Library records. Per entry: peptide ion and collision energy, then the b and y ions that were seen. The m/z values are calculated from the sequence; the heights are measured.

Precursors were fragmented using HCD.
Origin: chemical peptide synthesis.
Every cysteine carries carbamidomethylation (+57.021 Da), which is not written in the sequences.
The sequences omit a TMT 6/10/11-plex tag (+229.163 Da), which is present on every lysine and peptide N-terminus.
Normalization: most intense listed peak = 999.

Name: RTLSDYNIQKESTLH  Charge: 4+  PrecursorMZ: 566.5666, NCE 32
156.077 871 y1
269.161 51 y2
401.735 999 b5++
483.266 102 b6++
487.319 102 b2
540.288 538 b7++
559.994 179 b10+++
596.830 154 b8++
603.009 102 b11+++
632.019 128 b12+++
660.859 77 b9++
665.702 230 b13+++
703.397 256 b14+++
731.399 26 y10++
802.462 77 b5
998.049 26 b13++
1079.568 77 b7

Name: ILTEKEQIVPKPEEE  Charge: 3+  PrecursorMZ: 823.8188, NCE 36
148.060 30 y1
277.103 40 y2
343.254 589 b1
406.146 10 y3
456.338 280 b2
479.258 40 y6++
503.198 330 y4
522.347 120 b5++
528.792 10 y7++
557.386 90 b3
586.868 340 b6++
650.897 999 b7++
686.429 120 b4
707.440 669 b8++
756.974 559 b9++
805.500 10 b10++
860.456 70 y5
892.514 60 y11++
957.509 689 y6
984.129 30 b11++
1007.559 50 y13++
1056.578 130 y7
1064.101 100 y14++
1169.661 20 y8
1172.729 20 b6
1300.788 20 b7
1413.872 20 b8

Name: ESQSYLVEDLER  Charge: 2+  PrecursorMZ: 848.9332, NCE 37
175.119 719 y1
304.162 80 y2
359.213 390 b1
417.246 999 y3
446.245 170 b2
518.769 20 y8++
532.273 270 y4
574.303 230 b3
661.335 410 b4
760.384 100 y6
824.399 569 b5
873.468 110 y7
937.483 539 b6
1036.531 300 y8
1123.563 160 y9
1165.594 110 b8
1251.622 70 y10
1280.621 360 b9
1338.654 290 y11
1393.705 30 b10
1522.747 90 b11

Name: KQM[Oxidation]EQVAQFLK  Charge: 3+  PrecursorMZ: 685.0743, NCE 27
294.218 44 b1++
358.247 29 b2++
376.276 441 y1
382.747 29 y4++
431.765 73 b3++
489.360 397 y2
496.286 191 b4++
560.315 500 b5++
587.428 29 b1
596.350 73 y8++
609.849 999 b6++
636.428 529 y3
645.368 881 b7++
709.397 749 b8++
764.487 353 y4
782.932 338 b9++
835.524 455 y5
839.474 147 b10++
934.592 103 y6
1062.651 44 y7
1289.729 29 b7

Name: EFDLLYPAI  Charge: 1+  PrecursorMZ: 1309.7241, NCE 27
300.192 30 y3
359.213 30 b1
463.255 30 y4
506.281 20 b2
621.308 260 b3
734.392 240 b4
847.476 729 b5
1010.540 999 b6
1107.592 20 b7
1178.630 50 b8

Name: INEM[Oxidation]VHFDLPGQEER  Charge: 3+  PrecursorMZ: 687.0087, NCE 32
175.119 140 y1
304.162 200 y2
343.254 40 b1
358.172 70 y6++
414.714 10 y7++
433.204 20 y3
457.297 40 b2
485.255 420 b6++
558.789 90 b7++
561.263 10 y4
586.340 160 b3
614.291 260 y10++
616.303 719 b8++
618.284 90 y5
663.826 30 y11++
672.845 230 b9++
715.337 999 y6
721.371 10 b10++
733.375 220 b4
737.343 10 y12++
749.882 20 b11++
813.911 20 b12++
828.421 400 y7
832.444 330 b5
878.432 40 b13++
943.448 430 y8
969.503 20 b6
1090.516 440 y9
1227.575 80 y10
1231.598 10 b8
1344.682 10 b9

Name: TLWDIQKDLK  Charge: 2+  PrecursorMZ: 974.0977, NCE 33
331.218 333 b1
376.276 333 y1
444.302 444 b2
489.360 999 y2
601.897 666 y6++
604.387 222 y3
630.381 222 b3
729.922 444 b8++
745.408 777 b4
752.450 111 y8++
786.464 111 b9++
808.992 111 y9++
858.492 111 b5
961.645 222 y4
986.551 111 b6
1089.703 111 y5
1202.787 444 y6
1317.814 222 y7
1458.836 444 b8
1503.894 111 y8

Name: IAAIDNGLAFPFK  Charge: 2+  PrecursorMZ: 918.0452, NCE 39
343.254 629 b1
376.276 549 y1
414.291 599 b2
485.328 609 b3
523.344 80 y2
598.413 200 b4
620.397 999 y3
713.440 280 b5
767.465 250 y4
827.482 80 b6
838.502 120 y5
884.504 190 b7
951.586 30 y6
997.588 160 b8
1008.608 50 y7
1068.625 190 b9
1122.651 60 y8
1215.693 90 b10
1237.678 50 y9
1350.762 20 y10
1421.799 20 y11
1492.836 20 y12

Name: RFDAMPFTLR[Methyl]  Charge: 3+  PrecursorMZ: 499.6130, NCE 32
189.135 250 y1
193.639 20 b1++
302.219 20 y2
324.197 180 y5++
324.687 999 b3++
360.206 160 b4++
403.266 70 y3
425.726 230 b5++
474.252 40 b6++
547.786 90 b7++
550.335 110 y4
598.310 100 b8++
647.388 400 y5
654.852 40 b9++
719.404 40 b4
778.428 50 y6
849.465 230 y7
850.444 160 b5